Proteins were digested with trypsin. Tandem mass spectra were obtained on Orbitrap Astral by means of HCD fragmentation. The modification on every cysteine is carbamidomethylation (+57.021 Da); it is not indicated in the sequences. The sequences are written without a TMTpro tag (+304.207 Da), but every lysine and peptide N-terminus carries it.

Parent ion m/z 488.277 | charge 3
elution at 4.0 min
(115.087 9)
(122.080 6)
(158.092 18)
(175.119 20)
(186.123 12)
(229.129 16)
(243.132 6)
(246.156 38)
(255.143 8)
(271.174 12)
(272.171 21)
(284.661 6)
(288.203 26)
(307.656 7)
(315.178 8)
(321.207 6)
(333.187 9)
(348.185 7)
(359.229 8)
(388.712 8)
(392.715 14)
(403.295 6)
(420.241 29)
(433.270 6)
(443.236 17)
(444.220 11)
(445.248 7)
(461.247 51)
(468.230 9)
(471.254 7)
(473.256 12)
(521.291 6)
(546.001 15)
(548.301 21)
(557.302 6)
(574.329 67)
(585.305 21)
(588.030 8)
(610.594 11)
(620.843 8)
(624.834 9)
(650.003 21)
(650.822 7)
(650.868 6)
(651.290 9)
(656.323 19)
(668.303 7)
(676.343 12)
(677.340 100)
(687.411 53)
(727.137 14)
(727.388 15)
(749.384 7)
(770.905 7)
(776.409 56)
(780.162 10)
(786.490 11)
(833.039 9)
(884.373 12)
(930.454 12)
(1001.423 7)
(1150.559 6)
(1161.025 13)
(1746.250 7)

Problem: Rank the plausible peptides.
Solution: DQEVLLQTGR
Match confidence: very strong

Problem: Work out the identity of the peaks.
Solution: 158.09 = y1-17; 175.12 = y1; 315.18 = y3-18; 333.19 = y3; 420.24 = b1; 443.24 = y4-18; 444.22 = y4-17; 461.25 = y4; 548.30 = b2; 557.30 = y5-17; 574.33 = y5; 677.34 = b3; 687.41 = y6; 776.41 = b4; 786.49 = y7

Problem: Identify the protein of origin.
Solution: Rap1 GTPase-GDP dissociation stimulator 1 (RAP1GDS1, P52306), residues 102 to 111.

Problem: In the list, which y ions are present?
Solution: y1, y3, y4, y5, y6 and y7.

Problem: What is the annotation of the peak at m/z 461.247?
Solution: The m/z 461.247 peak is y4, meaning the last 4 residues (QTGR), charge 1+.

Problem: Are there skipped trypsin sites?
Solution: No missed cleavages.